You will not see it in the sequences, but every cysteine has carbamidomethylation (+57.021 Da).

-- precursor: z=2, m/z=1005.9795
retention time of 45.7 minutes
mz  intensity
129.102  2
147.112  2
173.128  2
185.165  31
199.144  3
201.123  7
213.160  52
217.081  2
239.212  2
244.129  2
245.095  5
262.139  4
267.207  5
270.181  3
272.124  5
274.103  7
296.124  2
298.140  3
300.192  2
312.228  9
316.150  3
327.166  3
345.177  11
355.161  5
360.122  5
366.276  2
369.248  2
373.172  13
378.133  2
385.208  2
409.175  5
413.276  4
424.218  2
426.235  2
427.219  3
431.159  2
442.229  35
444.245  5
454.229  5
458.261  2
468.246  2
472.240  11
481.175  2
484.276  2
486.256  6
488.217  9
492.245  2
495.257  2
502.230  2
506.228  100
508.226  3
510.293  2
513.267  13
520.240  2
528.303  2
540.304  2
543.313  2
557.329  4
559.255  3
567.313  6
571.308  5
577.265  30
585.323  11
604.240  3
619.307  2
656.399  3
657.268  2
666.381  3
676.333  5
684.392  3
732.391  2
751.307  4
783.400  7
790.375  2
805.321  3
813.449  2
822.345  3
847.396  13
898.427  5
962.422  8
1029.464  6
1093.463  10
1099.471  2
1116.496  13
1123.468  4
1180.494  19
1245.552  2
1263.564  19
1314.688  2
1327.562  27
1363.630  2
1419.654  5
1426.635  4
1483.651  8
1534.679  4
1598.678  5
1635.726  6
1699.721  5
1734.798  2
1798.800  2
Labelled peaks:
| m/z | ion |
|---|---|
| 129.102 | y1-H2O |
| 147.112 | y1 |
| 173.128 | int VT-CO |
| 185.165 | a2 |
| 199.144 | int VV |
| 201.123 | int VT |
| 213.160 | b2 |
| 217.081 | int TD |
| 244.129 | y2-H2O |
| 245.095 | int PM(ox) |
| 262.139 | y2 |
| 272.124 | int DGV |
| 274.103 | int TDG |
| 298.140 | int VTD-H2O |
| 300.192 | int VVT |
| 312.228 | b3 |
| 316.150 | int VTD |
| 345.177 | y3-CH4SO |
| 360.122 | int PM(ox)D |
| 373.172 | int VTDG |
| 409.175 | y3 |
| 413.276 | b4 |
| 431.159 | int APM(ox)D |
| 442.229 | y4-CH4SO |
| 481.175 | int FSMD |
| 488.217 | y4-H2O |
| 506.228 | y4 |
| 510.293 | b5-H2O |
| 513.267 | y5-CH4SO |
| 528.303 | b5 |
| 557.329 | a6 |
| 559.255 | y5-H2O |
| 567.313 | b6-H2O |
| 577.265 | y5 |
| 585.323 | b6 |
| 656.399 | a7 |
| 666.381 | b7-H2O |
| 676.333 | y6 |
| 684.392 | b7 |
| 783.400 | y8-CH4SO |
| 790.375 | y7 |
| 813.449 | b8-H2O |
| 847.396 | y8 |
| 898.427 | y9-CH4SO |
| 962.422 | y9 |
| 1029.464 | y10-CH4SO |
| 1093.463 | y10 |
| 1116.496 | y11-CH4SO |
| 1180.494 | y11 |
| 1263.564 | y12-CH4SO |
| 1327.562 | y12 |
| 1419.654 | y14-CH4SO |
| 1426.635 | y13 |
| 1483.651 | y14 |
| 1534.679 | y15-CH4SO |
| 1598.678 | y15 |
| 1635.726 | y16-CH4SO |
| 1699.721 | y16 |
| 1734.798 | y17-CH4SO |
| 1798.800 | y17 |
Ranking:
1) IVVTDGVFSMDGNVAPM(ox)DK - 99%
Elemental formula: C86H139N21O30S2
Calculated monoisotopic mass: 2009.9438 Da
Matched intensity: 84%

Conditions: Organism: Prevotella intermedia ATCC 25611 = DSM 20706. Recorded for this sample: strain: ATCC 25611. Digest: trypsin. Run on Orbitrap Fusion Lumos.